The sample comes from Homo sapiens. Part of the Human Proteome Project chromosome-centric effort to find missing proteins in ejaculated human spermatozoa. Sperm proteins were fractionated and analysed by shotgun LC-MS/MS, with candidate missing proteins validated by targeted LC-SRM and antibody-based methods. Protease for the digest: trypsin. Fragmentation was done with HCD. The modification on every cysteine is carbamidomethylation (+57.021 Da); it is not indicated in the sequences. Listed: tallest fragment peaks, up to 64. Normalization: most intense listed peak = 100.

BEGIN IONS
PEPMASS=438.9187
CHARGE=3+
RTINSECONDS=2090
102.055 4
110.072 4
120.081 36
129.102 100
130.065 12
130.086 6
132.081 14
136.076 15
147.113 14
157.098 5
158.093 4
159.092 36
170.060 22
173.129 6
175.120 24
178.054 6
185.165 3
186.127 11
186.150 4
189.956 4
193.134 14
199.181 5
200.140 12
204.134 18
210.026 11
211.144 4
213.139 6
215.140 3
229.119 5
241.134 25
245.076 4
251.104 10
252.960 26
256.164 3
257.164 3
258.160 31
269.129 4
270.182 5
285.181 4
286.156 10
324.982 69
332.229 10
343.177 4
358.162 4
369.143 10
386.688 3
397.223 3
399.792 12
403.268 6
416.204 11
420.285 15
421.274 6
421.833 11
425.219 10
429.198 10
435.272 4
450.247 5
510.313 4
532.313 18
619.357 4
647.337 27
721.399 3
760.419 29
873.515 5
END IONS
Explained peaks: 102.055 imm(E); 129.102 y1-18; 130.086 y1-17; 147.113 y1; 159.092 imm(W); 204.134 y2; 256.164 int. VGV; 258.160 a2; 270.182 int. GVI; 286.156 b2; 332.229 y3; 343.177 b3; 358.162 int. LDE; 403.268 y4; 429.198 int. LDEA; 532.313 y5; 647.337 y6; 760.419 y7; 873.515 y8
Top hit: WVGVILDEAKGK (prob. 99%)
PTMs: none
Intensity explained: 41%
Protein match: Dynactin subunit 1 (DCTN1, Q14203)
Observed mass: 1313.734 Da